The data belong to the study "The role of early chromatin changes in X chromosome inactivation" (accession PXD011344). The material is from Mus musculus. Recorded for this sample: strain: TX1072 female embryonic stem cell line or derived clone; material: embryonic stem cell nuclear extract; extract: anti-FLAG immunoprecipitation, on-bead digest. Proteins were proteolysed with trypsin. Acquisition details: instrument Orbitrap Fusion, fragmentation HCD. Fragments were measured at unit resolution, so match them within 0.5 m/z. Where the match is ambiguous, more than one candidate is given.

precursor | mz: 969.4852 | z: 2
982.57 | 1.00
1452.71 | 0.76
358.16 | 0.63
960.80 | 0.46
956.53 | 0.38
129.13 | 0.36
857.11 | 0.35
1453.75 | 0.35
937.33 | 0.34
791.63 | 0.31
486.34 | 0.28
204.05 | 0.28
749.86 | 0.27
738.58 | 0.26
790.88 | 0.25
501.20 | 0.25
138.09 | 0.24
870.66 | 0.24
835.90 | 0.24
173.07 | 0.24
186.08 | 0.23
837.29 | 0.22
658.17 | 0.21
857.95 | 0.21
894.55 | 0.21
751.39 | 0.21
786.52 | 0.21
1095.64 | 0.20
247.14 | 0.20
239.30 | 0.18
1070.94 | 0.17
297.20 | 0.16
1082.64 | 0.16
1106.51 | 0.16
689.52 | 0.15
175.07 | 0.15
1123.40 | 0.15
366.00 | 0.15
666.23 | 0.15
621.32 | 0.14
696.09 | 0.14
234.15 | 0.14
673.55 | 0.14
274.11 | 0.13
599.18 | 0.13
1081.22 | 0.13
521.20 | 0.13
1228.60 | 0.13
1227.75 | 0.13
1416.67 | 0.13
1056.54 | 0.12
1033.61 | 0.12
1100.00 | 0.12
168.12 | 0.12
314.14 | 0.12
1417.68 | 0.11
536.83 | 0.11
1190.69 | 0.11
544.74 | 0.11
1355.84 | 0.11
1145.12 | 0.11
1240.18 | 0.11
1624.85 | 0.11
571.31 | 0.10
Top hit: TAGQKPEMLPVQSSSYSK (confidence 99%)
Mods: none
Chemical formula: C83H136N22O29S
Calculated mass: 1936.9564 Da
Mass error: -0.3 ppm
Cleavages seen: 8 of 17
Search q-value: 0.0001
Observed mass: 1936.956 Da
Fragment annotation: 129.13 -> y(1)-H2O; 173.07 -> b(2); 234.15 -> y(2); 358.16 -> b(4); 486.34 -> b(5); 571.31 -> y(5); 658.17 -> y(6); 790.88 -> y(14)++; 956.53 -> b(9); 960.80 -> precursor-H2O++; 982.57 -> y(9); 1095.64 -> y(10); 1452.71 -> y(13); 1453.75 -> y(13) M+1